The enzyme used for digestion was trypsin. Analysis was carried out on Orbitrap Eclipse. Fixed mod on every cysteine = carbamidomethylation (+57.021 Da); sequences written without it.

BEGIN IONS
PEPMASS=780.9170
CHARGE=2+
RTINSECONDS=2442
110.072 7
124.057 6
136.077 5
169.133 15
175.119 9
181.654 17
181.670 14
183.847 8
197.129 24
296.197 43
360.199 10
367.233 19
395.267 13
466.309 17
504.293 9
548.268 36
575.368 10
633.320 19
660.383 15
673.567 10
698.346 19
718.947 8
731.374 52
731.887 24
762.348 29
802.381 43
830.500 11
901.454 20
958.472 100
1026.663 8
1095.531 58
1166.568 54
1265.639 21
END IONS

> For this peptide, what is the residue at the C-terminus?
Arginine (R).

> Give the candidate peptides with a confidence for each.
VPVVAHGVAGGAGEGQR 99%

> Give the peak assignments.
y1 = 175.119, y3 = 360.199, y9 = 802.381, y10 = 901.454, y11 = 958.472, y12 = 1095.531, y12++ = 548.268, y13 = 1166.568, y14 = 1265.639, y14++ = 633.320, b2 = 197.129, b3 = 296.197, b4 = 395.267, b7 = 660.383, a2 = 169.133, PVVA internal = 367.233, PVVAH internal = 504.293, immonium H = 110.072

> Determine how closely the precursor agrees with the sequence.
Calc. m/z 780.9157, error +1.7 ppm.

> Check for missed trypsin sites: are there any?
It has none.

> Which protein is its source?
Alanine--tRNA ligase (alaS, P9WFW7), residues 487 to 503.